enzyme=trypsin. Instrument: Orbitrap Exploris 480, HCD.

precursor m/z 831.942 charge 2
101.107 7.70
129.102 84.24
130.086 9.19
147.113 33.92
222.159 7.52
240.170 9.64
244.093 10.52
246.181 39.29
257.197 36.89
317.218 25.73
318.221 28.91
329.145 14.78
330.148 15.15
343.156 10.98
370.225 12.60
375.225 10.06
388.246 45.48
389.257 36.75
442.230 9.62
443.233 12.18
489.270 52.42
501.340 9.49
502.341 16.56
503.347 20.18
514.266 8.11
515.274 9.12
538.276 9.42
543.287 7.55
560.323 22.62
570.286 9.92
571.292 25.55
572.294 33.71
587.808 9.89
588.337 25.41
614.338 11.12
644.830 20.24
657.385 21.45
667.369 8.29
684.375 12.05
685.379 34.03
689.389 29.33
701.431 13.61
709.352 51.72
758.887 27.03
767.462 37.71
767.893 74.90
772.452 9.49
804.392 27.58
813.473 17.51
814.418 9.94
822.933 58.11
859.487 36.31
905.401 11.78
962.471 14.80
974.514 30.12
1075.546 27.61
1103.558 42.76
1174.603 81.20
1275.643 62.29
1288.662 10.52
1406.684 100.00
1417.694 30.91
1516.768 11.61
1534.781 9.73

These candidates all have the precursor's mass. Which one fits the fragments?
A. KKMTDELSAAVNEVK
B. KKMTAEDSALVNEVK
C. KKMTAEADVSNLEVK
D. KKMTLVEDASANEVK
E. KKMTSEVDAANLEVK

Answer: B
The number of matched b and y ions is 20 for A, 27 for B, 20 for C, 19 for D and 16 for E.

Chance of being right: 99%
Annotation:
m/z 147.113: y1+
m/z 246.181: y2+
m/z 375.225: y3+
m/z 489.270: y4+
m/z 588.337: y5+
m/z 772.452: y7+
m/z 859.487: y8+
m/z 974.514: y9+
m/z 1103.558: y10+
m/z 1275.643: y12+
m/z 1406.684: y13+
m/z 1534.781: y14+
m/z 767.893: y14++
m/z 257.197: b2+
m/z 560.323: b5+
m/z 804.392: b7+
m/z 962.471: b9+
m/z 1075.546: b10+
m/z 538.276: b10++
m/z 1174.603: b11+
m/z 587.808: b11++
m/z 1288.662: b12+
m/z 644.830: b12++
m/z 1417.694: b13+
m/z 709.352: b13++
m/z 1516.768: b14+
m/z 758.887: b14++
m/z 129.102: y1-H2O+
m/z 130.086: y1-NH3+
m/z 240.170: b2-NH3+
m/z 370.225: b3-H2O+
m/z 101.107: a1+
m/z 822.933: parent-H2O++
m/z 244.093: NE internal
m/z 442.230: VNEV internal